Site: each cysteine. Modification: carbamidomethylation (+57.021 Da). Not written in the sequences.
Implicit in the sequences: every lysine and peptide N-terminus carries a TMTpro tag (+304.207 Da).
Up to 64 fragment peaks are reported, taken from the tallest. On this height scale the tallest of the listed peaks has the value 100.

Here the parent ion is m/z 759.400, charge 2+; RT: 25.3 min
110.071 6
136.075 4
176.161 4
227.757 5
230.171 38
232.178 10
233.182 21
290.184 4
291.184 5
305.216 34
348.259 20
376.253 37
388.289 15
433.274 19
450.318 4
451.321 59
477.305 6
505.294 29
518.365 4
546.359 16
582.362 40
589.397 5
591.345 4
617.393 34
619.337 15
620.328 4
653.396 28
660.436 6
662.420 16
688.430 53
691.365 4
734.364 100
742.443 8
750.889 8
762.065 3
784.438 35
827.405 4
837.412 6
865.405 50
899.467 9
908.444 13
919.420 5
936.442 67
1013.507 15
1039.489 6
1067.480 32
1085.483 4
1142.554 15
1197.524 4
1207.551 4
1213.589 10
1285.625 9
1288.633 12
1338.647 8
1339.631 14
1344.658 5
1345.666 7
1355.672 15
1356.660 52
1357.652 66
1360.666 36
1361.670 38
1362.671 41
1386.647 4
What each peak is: 305.216 -> cleaved tag, 348.259 -> a1, 376.253 -> b1, 451.321 -> y1, 477.305 -> a2, 505.294 -> b2, 582.362 -> y2, 591.345 -> a3, 619.337 -> b3, 653.396 -> y3, 734.364 -> b4, 750.889 -> parent-17^2, 784.438 -> y4, 837.412 -> a5, 865.405 -> b5, 899.467 -> y5, 908.444 -> a6, 919.420 -> b6-17, 936.442 -> b6, 1013.507 -> y6, 1039.489 -> a7, 1067.480 -> b7, 1142.554 -> y7
Best match: AENDMAMK - 99%
Modified residues: only the fixed ones
Molecular formula: C51[13C]14H110N12[15N]4O20S2
Calculated monoisotopic mass: 1516.7875 Da
Cleavages seen: 7 of 7
From protein: Calmodulin-regulated spectrin-associated protein 2 (CAMSAP2, Q08AD1)
Position in protein: 1171-1178
Species: Homo sapiens
Precursor neutral mass: 1516.785 Da
Residues the ladder does not order: none

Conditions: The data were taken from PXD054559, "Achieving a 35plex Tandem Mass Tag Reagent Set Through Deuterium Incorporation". This one is from Homo sapiens. Sample conditions: material: cells. Protein digestion was performed with trypsin. Tandem mass spectra were obtained by HCD.